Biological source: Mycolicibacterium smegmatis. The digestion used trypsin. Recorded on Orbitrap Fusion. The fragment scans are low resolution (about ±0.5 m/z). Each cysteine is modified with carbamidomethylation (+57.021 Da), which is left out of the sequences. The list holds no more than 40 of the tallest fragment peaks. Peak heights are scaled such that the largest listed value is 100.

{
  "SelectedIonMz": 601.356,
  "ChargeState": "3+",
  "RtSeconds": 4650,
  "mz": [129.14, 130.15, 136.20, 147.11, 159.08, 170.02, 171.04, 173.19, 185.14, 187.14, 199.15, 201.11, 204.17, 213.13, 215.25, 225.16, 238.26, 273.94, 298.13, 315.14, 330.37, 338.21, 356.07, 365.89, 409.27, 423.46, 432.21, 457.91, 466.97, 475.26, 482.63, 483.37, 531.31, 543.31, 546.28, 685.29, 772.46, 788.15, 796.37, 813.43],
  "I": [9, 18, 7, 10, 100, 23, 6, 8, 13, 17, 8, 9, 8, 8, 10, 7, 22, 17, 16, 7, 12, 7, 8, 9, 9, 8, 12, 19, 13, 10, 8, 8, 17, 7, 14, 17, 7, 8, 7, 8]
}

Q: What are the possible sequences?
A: HSLHALADSVVLLTVVK, probability 0.99

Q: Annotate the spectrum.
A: 159.08 -> b4³⁺, 238.26 -> b4²⁺, 457.91 -> b9-H2O²⁺, 130.15 -> y1-NH3, 273.94 -> b5²⁺, 546.28 -> b5, 466.97 -> b9²⁺, 330.37 -> b6²⁺, 147.11 -> y1, 475.26 -> b4, 129.14 -> y1-H2O, 365.89 -> b7²⁺, 423.46 -> b8²⁺, 173.19 -> y3²⁺, 338.21 -> b3, 225.16 -> b2

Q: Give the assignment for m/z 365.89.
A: The ion observed at m/z 365.89 is b7²⁺. It represents the first 7 residues (HSLHALA), charge 2+.